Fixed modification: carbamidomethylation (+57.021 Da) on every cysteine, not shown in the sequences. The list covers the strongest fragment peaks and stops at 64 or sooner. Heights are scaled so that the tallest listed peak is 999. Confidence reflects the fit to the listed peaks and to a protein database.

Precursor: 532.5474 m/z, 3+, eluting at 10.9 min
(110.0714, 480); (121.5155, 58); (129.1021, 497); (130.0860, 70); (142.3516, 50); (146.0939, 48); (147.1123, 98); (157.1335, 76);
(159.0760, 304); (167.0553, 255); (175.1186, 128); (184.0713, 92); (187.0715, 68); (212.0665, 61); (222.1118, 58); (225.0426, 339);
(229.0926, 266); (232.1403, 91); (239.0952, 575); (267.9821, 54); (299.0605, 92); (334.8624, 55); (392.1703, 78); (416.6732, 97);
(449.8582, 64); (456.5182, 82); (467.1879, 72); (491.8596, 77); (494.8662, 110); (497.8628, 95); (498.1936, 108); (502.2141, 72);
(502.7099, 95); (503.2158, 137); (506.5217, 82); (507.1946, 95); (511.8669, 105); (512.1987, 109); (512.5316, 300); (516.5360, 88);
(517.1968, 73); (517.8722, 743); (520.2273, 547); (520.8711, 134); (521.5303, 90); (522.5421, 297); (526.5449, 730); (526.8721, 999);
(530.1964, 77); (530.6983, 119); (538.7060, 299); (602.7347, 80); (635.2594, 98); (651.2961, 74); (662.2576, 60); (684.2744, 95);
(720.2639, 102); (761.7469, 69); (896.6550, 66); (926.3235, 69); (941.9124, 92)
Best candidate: NNLHQAGSTDQCGR, carrying a calcium ion in place of two protons (+37.947 Da) at an undetermined site
Conf.: 40%
Lower-ranked matches: none
Observed mass: 1594.620 Da
Peak assignments: 175.1186 -> y1; 232.1403 -> y2; 392.1703 -> y3; 520.2273 -> y4; 684.2744 -> y12++; 456.5182 -> y12+++; 229.0926 -> b2; 538.7060 -> b10++; 602.7347 -> b11++; 502.2141 -> y4-H2O; 212.0665 -> b2-NH3; 530.1964 -> b10-NH3++; 526.5449 -> prec-H2O+++; 526.8721 -> prec-NH3+++; 110.0714 -> immonium H

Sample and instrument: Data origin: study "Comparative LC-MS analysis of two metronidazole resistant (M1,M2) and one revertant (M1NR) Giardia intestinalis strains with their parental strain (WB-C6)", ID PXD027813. In terms of species, the sample is from Giardia lamblia ATCC 50803. Recorded for this sample: material: trophozoite cells; medium: TYI-S-33; strain: WB-C6; genotype: parental, metronidazole sensitive. Cleavage enzyme: trypsin. Acquired on Q Exactive Plus with HCD.